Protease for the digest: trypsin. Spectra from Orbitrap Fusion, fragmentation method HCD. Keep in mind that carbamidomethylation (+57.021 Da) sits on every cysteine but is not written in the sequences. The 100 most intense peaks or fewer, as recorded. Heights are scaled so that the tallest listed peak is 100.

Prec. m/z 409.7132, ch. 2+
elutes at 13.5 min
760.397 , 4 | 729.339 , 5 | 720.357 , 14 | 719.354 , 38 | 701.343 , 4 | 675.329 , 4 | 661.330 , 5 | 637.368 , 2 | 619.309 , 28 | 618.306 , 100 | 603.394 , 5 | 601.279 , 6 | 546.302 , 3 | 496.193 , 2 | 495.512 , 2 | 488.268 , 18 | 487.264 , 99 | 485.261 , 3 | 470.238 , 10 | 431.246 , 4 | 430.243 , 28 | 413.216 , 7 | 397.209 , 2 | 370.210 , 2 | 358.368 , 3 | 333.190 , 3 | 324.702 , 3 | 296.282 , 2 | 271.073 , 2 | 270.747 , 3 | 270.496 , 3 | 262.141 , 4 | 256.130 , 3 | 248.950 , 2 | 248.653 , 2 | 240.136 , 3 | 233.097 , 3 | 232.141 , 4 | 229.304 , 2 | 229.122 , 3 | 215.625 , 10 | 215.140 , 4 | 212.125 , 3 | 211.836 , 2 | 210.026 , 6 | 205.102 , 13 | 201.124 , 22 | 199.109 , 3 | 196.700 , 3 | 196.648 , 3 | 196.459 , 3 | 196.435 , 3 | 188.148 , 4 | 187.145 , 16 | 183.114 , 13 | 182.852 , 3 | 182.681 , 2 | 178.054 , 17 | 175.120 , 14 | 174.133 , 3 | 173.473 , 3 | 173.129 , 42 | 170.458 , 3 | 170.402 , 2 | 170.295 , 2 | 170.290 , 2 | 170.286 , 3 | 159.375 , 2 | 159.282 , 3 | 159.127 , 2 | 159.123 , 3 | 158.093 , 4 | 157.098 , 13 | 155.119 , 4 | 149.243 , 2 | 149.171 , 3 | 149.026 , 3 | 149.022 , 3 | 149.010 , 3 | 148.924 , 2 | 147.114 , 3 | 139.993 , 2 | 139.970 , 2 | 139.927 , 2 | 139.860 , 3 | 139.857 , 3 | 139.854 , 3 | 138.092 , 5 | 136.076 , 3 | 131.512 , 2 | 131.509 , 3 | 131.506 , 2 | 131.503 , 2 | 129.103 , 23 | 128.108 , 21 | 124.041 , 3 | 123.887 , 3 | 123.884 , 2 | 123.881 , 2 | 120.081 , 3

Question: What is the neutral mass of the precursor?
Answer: 817.412 Da, from (m/z − 1.00728) × 2.

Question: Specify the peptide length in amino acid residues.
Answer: It has 8 residues.

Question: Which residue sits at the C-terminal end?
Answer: Arginine, R.

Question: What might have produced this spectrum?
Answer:
  VTMGPTGR - 99%

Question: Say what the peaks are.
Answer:
y1-NH3 158.09
a2 173.13
a2 iso1 174.13
y1 175.12
b2-H2O 183.11
PT internal 199.11
b2 201.12
TM-CO internal 205.10
y4^2 215.63
y2 232.14
TM internal 233.10
GPT internal 256.13
y3 333.19
y4-NH3 413.22
y4 430.24
y4 iso1 431.25
y5-NH3 470.24
y5 487.26
y5 iso1 488.27
y6-NH3 601.28
y6 618.31
y6 iso1 619.31
y7-H2O 701.34
y7 719.35
y7 iso1 720.36

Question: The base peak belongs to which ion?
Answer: The ion y6 gives the peak at m/z 618.306; it corresponds to the last 6 residues (MGPTGR), charge 1+.

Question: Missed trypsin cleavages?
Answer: No.

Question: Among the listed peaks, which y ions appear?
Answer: y1, y2, y3, y4, y5, y6 and y7.